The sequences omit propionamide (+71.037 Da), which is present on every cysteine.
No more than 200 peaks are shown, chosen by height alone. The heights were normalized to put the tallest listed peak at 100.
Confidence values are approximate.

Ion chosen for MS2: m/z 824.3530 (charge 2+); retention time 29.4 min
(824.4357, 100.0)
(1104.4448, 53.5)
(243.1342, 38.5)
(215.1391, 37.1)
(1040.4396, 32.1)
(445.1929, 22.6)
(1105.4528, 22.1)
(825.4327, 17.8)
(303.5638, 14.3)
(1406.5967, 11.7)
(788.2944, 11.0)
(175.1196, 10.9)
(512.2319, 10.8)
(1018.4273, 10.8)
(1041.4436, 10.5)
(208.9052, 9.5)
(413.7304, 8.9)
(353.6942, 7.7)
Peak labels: y1 = 175.1196 | y3 = 512.2319 | y8 = 1104.4448 | b2 = 243.1342 | b4 = 445.1929 | a2 = 215.1391 | y8 iso1 = 1105.4528
ID: LESDVSTQM[+15.9949]EYCR [high]
Modifications: oxidation on M9 | Formula: C66H106N18O27S2 | Error: -0.1 ppm | Cleavages seen: 5 of 12 | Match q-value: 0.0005 | Observed mass: 1646.691 Da

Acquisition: The sample was taken from Bos taurus. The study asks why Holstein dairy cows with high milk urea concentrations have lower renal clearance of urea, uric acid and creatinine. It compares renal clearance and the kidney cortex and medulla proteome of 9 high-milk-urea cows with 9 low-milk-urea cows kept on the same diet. Sample details: strain: German Holstein; material: kidney cortex and medulla; medium: total mixed ration, 15% crude protein. Proteolytic enzyme: trypsin. Mass spectrometer used: Q Exactive HF.